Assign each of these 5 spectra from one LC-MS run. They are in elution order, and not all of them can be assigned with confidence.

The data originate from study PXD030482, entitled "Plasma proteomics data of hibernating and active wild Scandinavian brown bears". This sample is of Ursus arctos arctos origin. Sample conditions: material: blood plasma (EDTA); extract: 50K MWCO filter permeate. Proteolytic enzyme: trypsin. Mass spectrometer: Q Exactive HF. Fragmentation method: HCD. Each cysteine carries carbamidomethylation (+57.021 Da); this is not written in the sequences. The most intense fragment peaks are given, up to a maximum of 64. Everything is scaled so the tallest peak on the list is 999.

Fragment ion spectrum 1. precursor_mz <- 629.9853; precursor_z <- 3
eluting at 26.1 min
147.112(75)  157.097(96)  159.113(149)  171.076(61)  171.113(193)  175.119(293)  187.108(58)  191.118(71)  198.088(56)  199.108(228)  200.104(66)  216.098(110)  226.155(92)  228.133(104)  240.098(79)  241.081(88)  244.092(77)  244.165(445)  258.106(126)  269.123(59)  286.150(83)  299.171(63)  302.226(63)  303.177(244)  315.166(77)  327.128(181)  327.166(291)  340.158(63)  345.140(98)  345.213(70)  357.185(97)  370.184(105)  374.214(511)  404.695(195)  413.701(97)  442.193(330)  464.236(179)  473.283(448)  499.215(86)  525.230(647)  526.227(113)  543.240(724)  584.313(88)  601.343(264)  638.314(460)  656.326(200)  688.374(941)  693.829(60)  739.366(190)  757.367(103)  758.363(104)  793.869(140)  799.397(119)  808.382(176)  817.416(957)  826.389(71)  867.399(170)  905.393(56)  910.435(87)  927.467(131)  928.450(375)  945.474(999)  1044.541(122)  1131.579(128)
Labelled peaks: 175.119 is y1 +R; 303.177 is y2 +Q; 374.214 is y3 +A; 473.283 is y4 +V; 601.343 is y5 +Q; 688.374 is y6 +S; 817.416 is y7 +E; 945.474 is y8 +Q; 1044.541 is y9 +V; 1131.579 is y10 +S; 199.108 is b2 +[Delta:H(2)C(2)]-TA; 327.166 is b3 +Q; 442.193 is b4 +D; 543.240 is b5 +T; 656.326 is b6 +L; 757.367 is b7 +T; 286.150 is y2-NH3; 357.185 is y3-NH3; 584.313 is y5-NH3; 927.467 is y8-H2O; 928.450 is y8-NH3; 464.236 is y8-H2O++; 525.230 is b5-H2O; 638.314 is b6-H2O; 739.366 is b7-H2O; 826.389 is b8-H2O; 171.113 is a2; 299.171 is a3; 159.113 is int(SV-CO); 187.108 is int(SV); 198.088 is int(SQ-H2O); 200.104 is int(AQ); 216.098 is int(SQ); 228.133 is int(VQ); 240.098 is int(QE-H2O); 244.092 is int(QD); 258.106 is int(QE); 315.166 is int(SVQ); 327.128 is int(QDT-H2O); 345.140 is int(QDT)
Top hit: [Delta:H(2)C(2)]-TAQDTLTSVQESQVAQR
Match probability: 0.90
Alternative assignments: nothing close
Error: +0.4 ppm; Measured neutral mass: 1886.934 Da

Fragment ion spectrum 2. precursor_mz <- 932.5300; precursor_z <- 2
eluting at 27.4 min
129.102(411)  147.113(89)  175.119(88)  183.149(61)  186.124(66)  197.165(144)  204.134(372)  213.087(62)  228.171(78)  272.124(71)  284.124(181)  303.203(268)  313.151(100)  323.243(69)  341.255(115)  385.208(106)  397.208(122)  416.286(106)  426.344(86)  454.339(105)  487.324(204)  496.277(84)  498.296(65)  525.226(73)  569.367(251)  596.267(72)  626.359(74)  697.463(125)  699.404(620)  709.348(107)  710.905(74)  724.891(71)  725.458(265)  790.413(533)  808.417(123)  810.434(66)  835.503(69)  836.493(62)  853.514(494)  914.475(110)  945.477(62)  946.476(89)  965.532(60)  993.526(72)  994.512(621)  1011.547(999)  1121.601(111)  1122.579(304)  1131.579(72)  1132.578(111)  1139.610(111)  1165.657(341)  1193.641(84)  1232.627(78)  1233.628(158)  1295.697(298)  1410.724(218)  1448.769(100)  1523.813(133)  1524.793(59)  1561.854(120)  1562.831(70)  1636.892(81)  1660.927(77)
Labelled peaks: 147.113 is y1 +K; 204.134 is y2 +G; 303.203 is y3 +V; 416.286 is y4 +L; 487.324 is y5 +A; 699.404 is y7 +PD; 1011.547 is y10 +PSQ; 1139.610 is y11 +Q; 1295.697 is y13 +GV; 1410.724 is y14 +D; 1523.813 is y15 +L; 1636.892 is y16 +L; 228.171 is b2 +KV; 341.255 is b3 +L; 454.339 is b4 +L; 569.367 is b5 +D; 725.458 is b7 +GV; 853.514 is b8 +Q; 1165.657 is b11 +PSQ; 1448.769 is b14 +PDA; 724.891 is b14++; 1561.854 is b15 +L; 1660.927 is b16 +V; 129.102 is y1-H2O; 186.124 is y2-H2O; 810.434 is y8-NH3; 994.512 is y10-NH3; 1121.601 is y11-H2O; 1122.579 is y11-NH3; 323.243 is b3-H2O; 835.503 is b8-H2O; 836.493 is b8-NH3; 426.344 is a4; 697.463 is a7; 213.087 is int(PD); 272.124 is int(DGV); 284.124 is int(PDA); 313.151 is int(QPS); 385.208 is int(LDGV); 397.208 is int(PDAL); 496.277 is int(PDALV); 596.267 is int(PSQPDA)
Top hit: KVLLDGVQPSQPDALVGK
Match probability: 0.75
Alternative assignments: nothing close
Measured neutral mass: 1863.045 Da

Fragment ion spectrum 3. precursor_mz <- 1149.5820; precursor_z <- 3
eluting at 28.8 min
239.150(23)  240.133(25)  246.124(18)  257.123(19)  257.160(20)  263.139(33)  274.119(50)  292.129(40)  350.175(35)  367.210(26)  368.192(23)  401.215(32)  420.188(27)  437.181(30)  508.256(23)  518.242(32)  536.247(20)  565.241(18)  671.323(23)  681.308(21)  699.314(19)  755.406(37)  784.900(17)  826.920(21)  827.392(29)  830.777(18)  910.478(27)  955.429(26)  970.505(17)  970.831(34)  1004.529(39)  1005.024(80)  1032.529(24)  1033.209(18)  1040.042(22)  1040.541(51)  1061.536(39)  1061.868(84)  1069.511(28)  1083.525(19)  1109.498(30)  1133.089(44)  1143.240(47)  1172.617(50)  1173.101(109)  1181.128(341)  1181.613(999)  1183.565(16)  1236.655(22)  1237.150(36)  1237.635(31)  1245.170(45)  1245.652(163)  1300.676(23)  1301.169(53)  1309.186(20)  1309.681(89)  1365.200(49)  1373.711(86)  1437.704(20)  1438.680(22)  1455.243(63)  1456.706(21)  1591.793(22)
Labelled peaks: 401.215 is y3 +PER; 755.406 is y7; 671.323 is y12++; 784.900 is y14++ +IN; 1005.024 is y18++; 1040.541 is y19++ +A; 1133.089 is y21++ +GQ; 1181.613 is y22++ +P; 1245.652 is y23++ +K; 1309.681 is y24++ +Q; 1373.711 is y25++ +Q; 1455.243 is y26++ +Y; 1032.529 is y27+++ +W; 1591.793 is y28++ +S; 1061.536 is y28+++; 263.139 is b2 +YV; 350.175 is b3 +S; 536.247 is b4 +W; 699.314 is b5 +Y; 955.429 is b7 +QQ; 1083.525 is b8 +K; 1437.704 is b25++; 1438.680 is y13-NH3; 1172.617 is y22-H2O++; 1173.101 is y22-NH3++; 1236.655 is y23-H2O++; 1237.150 is y23-NH3++; 1300.676 is y24-H2O++; 1301.169 is y24-NH3++; 1365.200 is y25-NH3++; 518.242 is b4-H2O; 681.308 is b5-H2O; 508.256 is a4; 1143.240 is precursor-NH3+++; 246.124 is int(SW-CO); 257.123 is int(QQ); 257.160 is int(QK); 274.119 is int(SW); 292.129 is int(YQ); 420.188 is int(YQQ); 437.181 is int(SWY); 565.241 is int(SWYQ); 1061.868 is y28+++ M+1
Top hit: YVSWYQQKPGQAPVMIINSNNN[Deamidated]RPSGIPER isolated at M+2
Match probability: 0.30
Alternative assignments: YVSWYQQKPGQAPVMIINSNN[Deamidated]NRPSGIPER isolated at M+2, 0.25; YVSWYQQKPGQAPVMIINSN[Deamidated]NNRPSGIPER isolated at M+2, 0.25; YVSWYQQKPGQAPVMIIN[Deamidated]SNNNRPSGIPER isolated at M+2, 0.05
Measured neutral mass: 3445.724 Da (M+2 peak)

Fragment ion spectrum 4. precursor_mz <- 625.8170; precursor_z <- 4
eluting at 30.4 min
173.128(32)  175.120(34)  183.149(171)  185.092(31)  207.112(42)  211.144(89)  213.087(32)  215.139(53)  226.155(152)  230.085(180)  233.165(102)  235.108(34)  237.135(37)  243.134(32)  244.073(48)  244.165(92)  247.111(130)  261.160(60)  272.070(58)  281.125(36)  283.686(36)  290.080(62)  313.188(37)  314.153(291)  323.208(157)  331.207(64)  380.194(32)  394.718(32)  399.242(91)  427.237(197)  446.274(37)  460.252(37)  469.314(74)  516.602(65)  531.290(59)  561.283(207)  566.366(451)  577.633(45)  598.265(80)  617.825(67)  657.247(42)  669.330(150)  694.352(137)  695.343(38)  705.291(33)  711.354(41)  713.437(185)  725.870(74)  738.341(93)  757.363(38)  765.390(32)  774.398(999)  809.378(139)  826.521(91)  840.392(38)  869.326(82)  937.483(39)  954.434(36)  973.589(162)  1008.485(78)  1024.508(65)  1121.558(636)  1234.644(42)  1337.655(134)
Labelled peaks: 244.165 is y2 +PK; 469.314 is y4 +PK; 566.366 is y5 +P; 283.686 is y5++; 713.437 is y6 +F; 826.521 is y7 +I; 973.589 is y8 +F; 290.080 is b2 +EC; 226.155 is y2-H2O; 272.070 is b2-H2O; 657.247 is b5-H2O; 869.326 is b7-H2O; 705.291 is b13-H2O++
Top hit: ECPKCPDLEGGPSVFIFPPKPK isolated at M+1
Match probability: 0.90
Alternative assignments: nothing close
Molecular formula: C114H175N27O32S2; Measured neutral mass: 2499.239 Da (M+1 peak)

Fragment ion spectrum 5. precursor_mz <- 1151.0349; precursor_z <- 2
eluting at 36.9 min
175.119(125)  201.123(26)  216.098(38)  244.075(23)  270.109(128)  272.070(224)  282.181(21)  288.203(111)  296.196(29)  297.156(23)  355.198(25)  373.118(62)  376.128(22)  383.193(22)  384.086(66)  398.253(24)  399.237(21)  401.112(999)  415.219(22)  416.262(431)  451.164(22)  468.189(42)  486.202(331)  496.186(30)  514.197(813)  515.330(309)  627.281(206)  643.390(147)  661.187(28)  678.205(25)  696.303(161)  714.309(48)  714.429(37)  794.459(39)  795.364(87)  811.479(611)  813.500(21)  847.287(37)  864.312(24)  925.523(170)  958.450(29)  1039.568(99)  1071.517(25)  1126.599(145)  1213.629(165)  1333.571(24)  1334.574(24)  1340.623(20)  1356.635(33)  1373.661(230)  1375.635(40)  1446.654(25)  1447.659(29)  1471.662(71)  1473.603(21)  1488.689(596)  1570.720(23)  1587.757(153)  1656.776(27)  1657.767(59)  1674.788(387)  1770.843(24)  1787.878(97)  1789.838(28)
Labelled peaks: 175.119 is y1 +R; 288.203 is y2 +L; 416.262 is y3 +Q; 515.330 is y4 +V; 643.390 is y5 +Q; 714.429 is y6 +A; 811.479 is y7 +P; 925.523 is y8 +N; 1039.568 is y9 +N; 1126.599 is y10 +S; 1213.629 is y11 +S; 1373.661 is y12 +C; 1488.689 is y13 +D; 1587.757 is y14 +V; 1674.788 is y15 +S; 1787.878 is y16 +L; 272.070 is b2 +CQ[Ammonia-loss]; 401.112 is b3 +E; 514.197 is b4 +I; 627.281 is b5 +L; 714.309 is b6 +S; 398.253 is y3-H2O; 399.237 is y3-NH3; 794.459 is y7-NH3; 1356.635 is y12-NH3; 1471.662 is y13-NH3; 1570.720 is y14-NH3; 1656.776 is y15-H2O; 1657.767 is y15-NH3; 1770.843 is y16-NH3; 384.086 is b3-NH3; 496.186 is b4-H2O; 696.303 is b6-H2O; 795.364 is b7-H2O; 244.075 is a2; 373.118 is a3; 486.202 is a4; 201.123 is int(LS); 297.156 is int(PAQ); 415.219 is int(LSVD)
Top hit: CQ[Ammonia-loss]EILSVDCSSNNPAQVQLR
Match probability: 0.75
Alternative assignments: nothing close
Measured neutral mass: 2300.055 Da